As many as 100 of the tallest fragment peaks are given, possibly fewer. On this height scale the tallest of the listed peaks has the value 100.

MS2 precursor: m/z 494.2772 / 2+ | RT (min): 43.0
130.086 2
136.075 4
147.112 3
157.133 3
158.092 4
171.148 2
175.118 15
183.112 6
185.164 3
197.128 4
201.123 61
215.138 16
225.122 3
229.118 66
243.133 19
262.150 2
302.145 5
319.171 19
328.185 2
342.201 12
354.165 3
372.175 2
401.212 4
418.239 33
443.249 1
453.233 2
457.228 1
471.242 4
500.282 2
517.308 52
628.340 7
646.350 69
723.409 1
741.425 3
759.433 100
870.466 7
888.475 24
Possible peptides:
* VEIEVVGSR [0.99]
Mods: none; Molecular formula: C42H74N12O15; Calculated mass: 986.5397 Da; Precursor error: +0.2 ppm; Share of listed intensity explained: 95%; Bond coverage: 8 of 8; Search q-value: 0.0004; Measured neutral mass: 986.540 Da; Order taken from the database: none
Fragment annotation:
- y1-NH3, 158.092
- y1, 175.118
- a2, 201.123
- int. EI-CO, 215.138
- int. EI-H2O, 225.122
- b2, 229.118
- int. EI, 243.133
- y2, 262.150
- y3-NH3, 302.145
- y3, 319.171
- int. EVV, 328.185
- b3, 342.201
- int. EIE-H2O, 354.165
- int. EIE, 372.175
- y4-NH3, 401.212
- y4, 418.239
- a4, 443.249
- b4-H2O, 453.233
- b4, 471.242
- y5-NH3, 500.282
- y5, 517.308
- y6-H2O, 628.340
- y6, 646.350
- y7-H2O, 741.425
- y7, 759.433
- y8-H2O, 870.466
- y8, 888.475

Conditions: The protein sample was treated with trypsin for digestion. MS/MS acquired on Q Exactive.